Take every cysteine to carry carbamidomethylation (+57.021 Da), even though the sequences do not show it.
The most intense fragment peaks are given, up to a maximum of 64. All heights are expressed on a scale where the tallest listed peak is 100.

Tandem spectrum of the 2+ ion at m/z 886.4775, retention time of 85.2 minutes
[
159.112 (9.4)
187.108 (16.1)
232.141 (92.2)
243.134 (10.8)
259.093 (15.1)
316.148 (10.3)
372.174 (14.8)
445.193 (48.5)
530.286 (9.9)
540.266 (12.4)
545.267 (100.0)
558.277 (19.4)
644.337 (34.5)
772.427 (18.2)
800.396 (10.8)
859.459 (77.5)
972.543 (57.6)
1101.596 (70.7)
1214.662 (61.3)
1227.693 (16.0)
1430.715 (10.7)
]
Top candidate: SVEELLEISKVPTDGR
Probability correct: 99%
Mods: none | Error: +2.3 ppm | Explained intensity: 97% | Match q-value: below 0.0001 | Order not fixed by the main ion series: S1-V2, P12-D14, G15-R16
Identified fragments:
y5	545.267
y2	232.141
y8	859.459
y10	1101.596
y11	1214.662
y9	972.543
b4	445.193
y6	644.337
b5	558.277
y7	772.427
b2	187.108
b11	1227.693
int EE	259.093
int EEL	372.174
b5-H2O	540.266
b7	800.396
int EL	243.134
b3	316.148
a2	159.112

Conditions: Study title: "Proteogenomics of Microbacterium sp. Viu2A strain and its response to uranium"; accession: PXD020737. Origin (species): Microbacterium sp. Recorded for this sample: strain: Viu2A. The enzyme used for digestion was trypsin. Tandem mass spectra were obtained on Q Exactive HF.